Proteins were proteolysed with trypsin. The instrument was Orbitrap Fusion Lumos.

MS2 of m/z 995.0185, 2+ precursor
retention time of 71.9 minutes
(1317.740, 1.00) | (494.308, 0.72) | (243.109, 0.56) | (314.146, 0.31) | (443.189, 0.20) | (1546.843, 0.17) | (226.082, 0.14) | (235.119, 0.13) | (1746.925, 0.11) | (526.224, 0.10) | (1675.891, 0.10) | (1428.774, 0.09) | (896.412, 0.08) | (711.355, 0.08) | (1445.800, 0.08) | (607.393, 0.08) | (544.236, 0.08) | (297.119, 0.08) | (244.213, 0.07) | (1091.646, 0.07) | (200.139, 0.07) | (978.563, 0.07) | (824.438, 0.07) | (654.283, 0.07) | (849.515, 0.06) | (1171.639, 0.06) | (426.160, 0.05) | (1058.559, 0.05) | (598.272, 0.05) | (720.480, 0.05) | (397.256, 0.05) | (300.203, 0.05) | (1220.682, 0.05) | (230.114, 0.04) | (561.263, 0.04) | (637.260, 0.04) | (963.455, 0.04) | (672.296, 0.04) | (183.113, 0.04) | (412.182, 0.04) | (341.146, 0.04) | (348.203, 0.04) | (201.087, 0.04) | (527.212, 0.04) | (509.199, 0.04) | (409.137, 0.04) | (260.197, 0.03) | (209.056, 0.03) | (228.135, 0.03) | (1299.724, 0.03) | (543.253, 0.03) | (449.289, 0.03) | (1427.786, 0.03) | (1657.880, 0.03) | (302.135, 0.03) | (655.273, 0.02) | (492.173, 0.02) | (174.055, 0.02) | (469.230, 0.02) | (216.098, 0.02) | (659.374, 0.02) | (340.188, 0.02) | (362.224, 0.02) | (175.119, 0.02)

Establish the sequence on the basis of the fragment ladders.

The neutral mass calculated from the precursor m/z 995.0185 and charge 2+ is 1988.022 Da.

Series: y; read from: C-terminus; start: water plus a proton (19.018):
y2 260.197: +241.179 = a gap that could be K + L/I
y3 397.256: +137.059 = H
y4 494.308: +97.052 = P
y5 607.393: +113.085 = L/I
y6 720.480: +113.087 = L/I
y7 849.515: +129.035 = E
y8 978.563: +129.048 = E
y9 1091.646: +113.083 = L/I
y10 1220.682: +129.036 = E
y11 1317.740: +97.058 = P
y12 1445.800: +128.060 = Q
y13 1546.843: +101.043 = T
y14 1675.891: +129.048 = E
y15 1746.925: +71.034 = A
From the end of the y ladder to the whole peptide (MH+): 242.10 = a gap that could be N + Q

Take a proton (1.007) as the start and read the b series from the N-terminus:
b2 243.109: +242.102 = a gap that could be N + Q
b3 314.146: +71.037 = A
b4 443.189: +129.043 = E
b5 544.236: +101.047 = T
b6 672.296: +128.060 = Q

So far the sequence reads {242.102}AETQPELEELLPH{241.179}, with masses in place of the unread parts. L is written for L/I.

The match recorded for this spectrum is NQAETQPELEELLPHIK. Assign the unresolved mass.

242.102 = NQ (calculated 242.102)
241.179 = IK (calculated 241.179)
The peptide's calculated mass is 1988.021 Da.

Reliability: 99%
Ion assignments:
- 201.09: AE internal
- 226.08: b2-NH3
- 230.11: TQ internal
- 235.12: PH internal
- 243.11: b2
- 260.20: y2
- 297.12: b3-NH3
- 302.14: AET internal
- 314.15: b3
- 340.19: PEL internal
- 348.20: LPH internal
- 397.26: y3
- 426.16: b4-NH3
- 443.19: b4
- 469.23: PELE internal
- 494.31: y4
- 526.22: b5-H2O
- 527.21: b5-NH3
- 544.24: b5
- 598.27: PELEE internal
- 607.39: y5
- 654.28: b6-H2O
- 655.27: b6-NH3
- 659.37: y11^2+
- 672.30: b6
- 711.36: PELEEL internal
- 720.48: y6
- 849.52: y7
- 978.56: y8
- 1091.65: y9
- 1220.68: y10
- 1299.72: y11-H2O
- 1317.74: y11
- 1427.79: y12-H2O
- 1428.77: y12-NH3
- 1445.80: y12
- 1546.84: y13
- 1657.88: y14-H2O
- 1675.89: y14
- 1746.93: y15